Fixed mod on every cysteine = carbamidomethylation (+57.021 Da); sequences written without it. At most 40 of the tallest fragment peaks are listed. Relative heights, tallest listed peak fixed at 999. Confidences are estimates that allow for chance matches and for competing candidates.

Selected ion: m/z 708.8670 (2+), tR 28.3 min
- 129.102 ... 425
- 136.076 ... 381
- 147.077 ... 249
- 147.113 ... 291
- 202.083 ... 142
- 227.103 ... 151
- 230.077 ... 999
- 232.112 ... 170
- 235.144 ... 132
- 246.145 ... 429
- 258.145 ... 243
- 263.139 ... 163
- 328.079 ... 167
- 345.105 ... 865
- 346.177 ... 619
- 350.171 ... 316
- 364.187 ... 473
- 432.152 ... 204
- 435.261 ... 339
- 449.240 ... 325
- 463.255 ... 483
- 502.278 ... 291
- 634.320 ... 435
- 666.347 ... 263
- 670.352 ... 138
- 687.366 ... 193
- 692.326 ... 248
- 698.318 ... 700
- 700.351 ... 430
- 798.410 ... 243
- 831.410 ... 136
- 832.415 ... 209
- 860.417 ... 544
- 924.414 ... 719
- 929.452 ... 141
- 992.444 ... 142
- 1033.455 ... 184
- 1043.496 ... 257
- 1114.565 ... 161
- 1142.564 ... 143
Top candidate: none found
Neutral mass: 1415.719 Da

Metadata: Organism of origin: Arabidopsis thaliana. Proteolysis was carried out with trypsin. These are HCD spectra acquired on Orbitrap Fusion Lumos.